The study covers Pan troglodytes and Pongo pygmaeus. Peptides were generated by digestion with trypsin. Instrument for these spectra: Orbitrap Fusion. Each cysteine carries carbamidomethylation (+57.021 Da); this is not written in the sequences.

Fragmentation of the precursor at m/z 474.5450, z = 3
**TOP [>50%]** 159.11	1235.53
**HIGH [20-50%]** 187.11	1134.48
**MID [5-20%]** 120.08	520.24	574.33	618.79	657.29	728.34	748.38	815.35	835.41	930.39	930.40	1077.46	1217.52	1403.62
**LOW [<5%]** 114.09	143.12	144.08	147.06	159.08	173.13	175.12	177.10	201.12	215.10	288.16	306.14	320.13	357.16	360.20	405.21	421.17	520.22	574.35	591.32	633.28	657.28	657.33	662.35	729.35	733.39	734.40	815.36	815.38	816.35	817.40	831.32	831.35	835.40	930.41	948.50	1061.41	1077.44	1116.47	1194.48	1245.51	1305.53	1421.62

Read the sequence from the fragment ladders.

Precursor: m/z 474.5450; charge: 3+; neutral mass: 1420.613 Da.

The y ladder begins at 19.018 (water plus a proton) and is read from the C-terminus:
y1 175.12: +156.10 = R
y3 405.21: +230.09 = a gap that could be E + T, or M + V
y4 520.24: +115.03 = D
y5 657.29: +137.05 = H
y6 728.34: +71.05 = A
y7 815.36: +87.02 = S
y8 930.39: +115.03 = D
y9 1077.46: +147.07 = F
y10 1134.48: +57.02 = G
y11 1235.53: +101.05 = T
Last y -> MH+ (whole peptide): 186.09 = a gap that could be W, or S + V

The b ladder begins at 1.007 (a proton) and is read from the N-terminus:
b2 187.11: +186.10 = a gap that could be S + V
b3 288.16: +101.05 = T

Together the steps give {186.10}TGFDSAHD{230.09}R, with each open stretch written as its mass.

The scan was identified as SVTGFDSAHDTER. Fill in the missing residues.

- SV: calculated 186.100, observed 186.10
- TE: calculated 230.090, observed 230.09
Calculated mass 1420.622 Da; observed 1420.613 Da.

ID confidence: 99%
Peak labels:
ion	m/z
F immonium	120.08
TG internal	159.08
a2	159.11
VT-CO internal	173.13
y1	175.12
b2	187.11
VT internal	201.12
b3	288.16
TGF internal	306.14
y3	405.21
TGFD internal	421.17
y4	520.24
y5	657.29
y6	728.34
y7	815.36
y8	930.39
y9	1077.46
y10-H2O	1116.47
y10	1134.48
y11-H2O	1217.52
y11	1235.53